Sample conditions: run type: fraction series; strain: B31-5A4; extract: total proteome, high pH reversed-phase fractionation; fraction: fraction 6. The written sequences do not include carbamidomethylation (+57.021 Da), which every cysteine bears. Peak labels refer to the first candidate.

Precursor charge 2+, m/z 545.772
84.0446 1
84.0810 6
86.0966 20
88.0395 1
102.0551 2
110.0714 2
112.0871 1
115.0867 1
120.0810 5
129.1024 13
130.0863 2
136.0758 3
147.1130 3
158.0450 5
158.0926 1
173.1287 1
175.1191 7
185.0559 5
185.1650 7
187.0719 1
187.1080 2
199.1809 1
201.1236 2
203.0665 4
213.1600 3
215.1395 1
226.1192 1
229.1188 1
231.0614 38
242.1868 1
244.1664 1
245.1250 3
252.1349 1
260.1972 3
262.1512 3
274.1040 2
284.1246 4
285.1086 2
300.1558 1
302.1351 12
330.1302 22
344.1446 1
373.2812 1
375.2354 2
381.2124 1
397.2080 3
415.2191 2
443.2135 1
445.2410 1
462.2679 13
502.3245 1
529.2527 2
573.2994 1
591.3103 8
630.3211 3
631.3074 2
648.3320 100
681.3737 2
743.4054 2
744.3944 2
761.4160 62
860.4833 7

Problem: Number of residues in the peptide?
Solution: It contains 10 residues.

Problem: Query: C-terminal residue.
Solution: Arginine (R).

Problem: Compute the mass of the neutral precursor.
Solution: 1089.529 Da [(m/z − 1.00728) × 2].

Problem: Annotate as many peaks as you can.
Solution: [(175.1191, "y1+ +R"), (262.1512, "y2+ +S"), (375.2354, "y3+ +L"), (462.2679, "y4+ +S"), (591.3103, "y5+ +E"), (648.3320, "y6+ +G"), (761.4160, "y7+ +I"), (381.2124, "y7++"), (860.4833, "y8+ +V"), (231.0614, "b2+ +N(deam)D"), (330.1302, "b3+ +V"), (443.2135, "b4+ +I"), (158.0926, "y1-NH3+"), (245.1250, "y2-NH3+"), (445.2410, "y4-NH3+"), (573.2994, "y5-H2O+"), (630.3211, "y6-H2O+"), (631.3074, "y6-NH3+"), (743.4054, "y7-H2O+"), (744.3944, "y7-NH3+"), (88.0395, "a1+"), (203.0665, "a2+"), (302.1351, "a3+"), (415.2191, "a4+"), (173.1287, "SL-CO internal"), (185.1650, "VI-CO internal"), (187.0719, "GE internal"), (201.1236, "SL internal"), (213.1600, "VI internal"), (274.1040, "GES internal"), (300.1558, "IGE internal"), (84.0446, "Imm-E-H2O"), (86.0966, "Imm-L/I"), (102.0551, "Imm-E"), (112.0871, "Imm-R-NH3")]

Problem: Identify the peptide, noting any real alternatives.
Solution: {"N(deam)DVIGESLSR": "confident, 99%"}

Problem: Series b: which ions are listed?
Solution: b2, b3 and b4.

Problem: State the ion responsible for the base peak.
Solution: The peak at m/z 648.3320 belongs to y6+, i.e. the last 6 residues (GESLSR), charge 1+.

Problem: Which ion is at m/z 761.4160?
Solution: m/z 761.4160 is identified as y7+, representing the last 7 residues (IGESLSR), charge 1+.

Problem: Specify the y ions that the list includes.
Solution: y1, y2, y3, y4, y5, y6, y7 and y8.